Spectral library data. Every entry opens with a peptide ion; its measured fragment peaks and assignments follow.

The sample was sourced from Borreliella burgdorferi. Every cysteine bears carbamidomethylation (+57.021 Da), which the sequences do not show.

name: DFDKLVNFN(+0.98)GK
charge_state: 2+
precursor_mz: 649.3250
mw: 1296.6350
mass: [102.055, 110.071, 120.081, 129.102, 130.086, 136.076, 147.113, 173.128, 175.119, 178.208, 183.113, 183.149, 185.165, 187.144, 196.061, 199.071, 199.180, 200.139, 201.123, 204.134, 207.113, 211.144, 215.139, 217.082, 226.119, 227.175, 235.108, 235.145, 240.134, 243.134, 244.129, 246.182, 260.198, 263.103, 263.139, 291.134, 298.213, 319.162, 320.124, 334.177, 359.205, 378.130, 389.148, 433.281, 447.261, 460.765, 461.276, 466.231, 563.247, 575.278, 580.273, 601.298, 619.310, 631.345, 679.342, 717.393, 718.379, 792.426, 799.371, 834.378, 898.439, 920.520, 933.472, 1035.547]
h: [7, 19, 50, 100, 15, 23, 24, 8, 11, 20, 4, 4, 5, 5, 5, 6, 6, 6, 10, 33, 8, 10, 9, 5, 12, 10, 43, 4, 8, 6, 13, 5, 4, 11, 6, 19, 20, 19, 6, 8, 7, 5, 4, 13, 5, 4, 7, 8, 4, 5, 10, 8, 10, 5, 17, 4, 7, 17, 8, 5, 6, 7, 7, 8]
label: [null, null, "imm F", "y1-H2O", "y1-NH3", null, "y1", null, null, null, null, null, null, null, null, null, null, null, null, "y2", null, null, null, null, null, null, "a2", null, null, null, null, null, null, "b2", null, null, null, "y3", "internal-FN(+0.98)G", null, null, "b3", null, null, null, "y8 2+", null, "y4", "y5-NH3", null, "y5", "b5-H2O", "b5", null, "y6", null, "b6", "y7", null, null, null, "y8", null, "y9"]
Confidence: high

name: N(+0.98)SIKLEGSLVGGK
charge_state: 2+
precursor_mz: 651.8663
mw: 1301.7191
mass: [101.071, 110.071, 120.081, 129.102, 130.086, 133.043, 133.061, 136.076, 147.113, 157.097, 178.210, 203.066, 204.135, 213.087, 226.119, 228.134, 240.134, 242.186, 244.093, 258.145, 261.156, 262.086, 298.141, 307.144, 315.204, 316.151, 348.188, 357.214, 360.225, 387.188, 491.243, 494.296, 544.354, 550.837, 557.331, 586.357, 587.360, 594.355, 608.352, 617.363, 629.864, 634.337, 642.863, 643.355, 686.372, 727.435, 746.406, 750.892, 812.416, 815.495, 816.492, 830.427, 859.490, 884.424, 905.396, 933.388, 943.518, 945.558, 981.479, 987.585, 1042.578, 1046.480, 1074.601, 1145.634]
h: [4, 13, 7, 100, 11, 4, 4, 8, 16, 9, 8, 7, 9, 5, 5, 9, 7, 7, 10, 4, 36, 5, 7, 6, 5, 3, 3, 4, 12, 4, 4, 18, 5, 5, 10, 5, 15, 4, 9, 17, 4, 4, 6, 6, 4, 4, 34, 3, 6, 4, 5, 6, 49, 5, 4, 4, 5, 6, 4, 24, 6, 4, 5, 4]
label: [null, null, null, "y1-H2O", "y1-NH3", null, null, null, "y1", "internal-VG", null, "b2", "y2", null, null, null, "internal-GSL-H2O", "internal-IK", null, "internal-GSL", "y3", null, "b3-H2O", null, null, "b3", null, "internal-GSLV", "y4", "internal-LEGS", null, "y10 2+", null, "y11 2+", "b5", null, null, "y12 2+", null, "y7", null, null, "precursor-H2O 2+", "precursor-NH3 2+", "b6", null, "y8", null, "b8-H2O", null, null, "b8", "y9", null, null, null, "b9", null, null, "y10", "b10", null, null, null]
Confidence: high